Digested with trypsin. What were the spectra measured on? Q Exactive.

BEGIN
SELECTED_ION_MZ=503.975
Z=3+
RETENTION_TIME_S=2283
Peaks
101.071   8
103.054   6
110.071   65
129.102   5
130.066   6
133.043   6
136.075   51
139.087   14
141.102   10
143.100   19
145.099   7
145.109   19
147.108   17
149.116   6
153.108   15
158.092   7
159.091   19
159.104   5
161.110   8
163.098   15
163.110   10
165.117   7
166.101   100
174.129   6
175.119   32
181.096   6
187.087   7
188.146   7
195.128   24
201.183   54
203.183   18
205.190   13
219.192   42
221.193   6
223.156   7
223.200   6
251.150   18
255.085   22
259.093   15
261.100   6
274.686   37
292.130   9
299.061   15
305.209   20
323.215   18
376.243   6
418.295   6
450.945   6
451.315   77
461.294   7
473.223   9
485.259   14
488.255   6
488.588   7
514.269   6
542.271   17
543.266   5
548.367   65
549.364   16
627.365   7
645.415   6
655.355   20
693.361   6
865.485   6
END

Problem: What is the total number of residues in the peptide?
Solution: It contains 10 residues.

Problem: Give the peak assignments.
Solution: {"y1": 451.315, "y2": 548.367, "y2^2": 274.686, "y3": 645.415, "y3^2": 323.215, "b2": 292.130, "b4": 542.271, "b5": 655.355, "b7": 865.485, "imm. Q": 101.071, "imm. H": 110.071, "imm. Y": 136.075, "cleaved tag": 305.209}

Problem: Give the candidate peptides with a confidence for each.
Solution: YQIHIPLPPK(itraq8) (98%)

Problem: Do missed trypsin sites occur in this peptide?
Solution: Missed sites: 0.